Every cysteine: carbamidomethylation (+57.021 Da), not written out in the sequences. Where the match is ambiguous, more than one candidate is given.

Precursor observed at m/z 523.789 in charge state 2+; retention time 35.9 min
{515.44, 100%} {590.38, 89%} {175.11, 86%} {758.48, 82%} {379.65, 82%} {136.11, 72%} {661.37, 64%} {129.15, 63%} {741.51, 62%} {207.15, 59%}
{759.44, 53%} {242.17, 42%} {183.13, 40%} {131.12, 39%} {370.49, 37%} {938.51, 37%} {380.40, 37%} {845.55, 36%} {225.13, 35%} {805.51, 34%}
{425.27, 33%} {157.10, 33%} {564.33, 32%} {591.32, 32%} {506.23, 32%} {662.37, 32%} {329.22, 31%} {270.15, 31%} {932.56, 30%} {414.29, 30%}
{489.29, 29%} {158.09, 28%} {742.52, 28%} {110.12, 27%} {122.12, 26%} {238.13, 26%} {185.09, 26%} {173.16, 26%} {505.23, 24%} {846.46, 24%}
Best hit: LSSPATLNSR isolated at M+1 - 90% / LQQLLEM[Oxidation]R - 5%
More than one peptide fits the precursor and some of the fragments.
Mods: none
Share of listed intensity explained: 38%
Measured neutral mass: 1045.563 Da (M+1 peak)
Order not fixed by the main ion series: L7-S9
Fragment matches for the leading candidate: y1 = 175.11; y4 = 489.29; y5 = 590.38; y6 = 661.37; y7 = 758.48; y8 = 845.55; y9 = 932.56; y1-H2O = 157.10; y8-H2O++ = 414.29; b2-H2O = 183.13; b3-H2O = 270.15; a2 = 173.16; y5 13C = 591.32; y6 13C = 662.37; y8 13C = 846.46

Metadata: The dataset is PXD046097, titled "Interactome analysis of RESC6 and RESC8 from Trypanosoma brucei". Sample source (organism): Trypanosoma brucei. Sample conditions: strain: procyclic form 29-13; material: mitochondrial extract; extract: streptavidin pulldown of biotinylated proteins; genotype: RESC6-TurboID, RESC14 RNAi. Protease used: trypsin. Instrument = Orbitrap Fusion Lumos; fragmentation = HCD. Expect fragment mass errors of up to 0.5 m/z.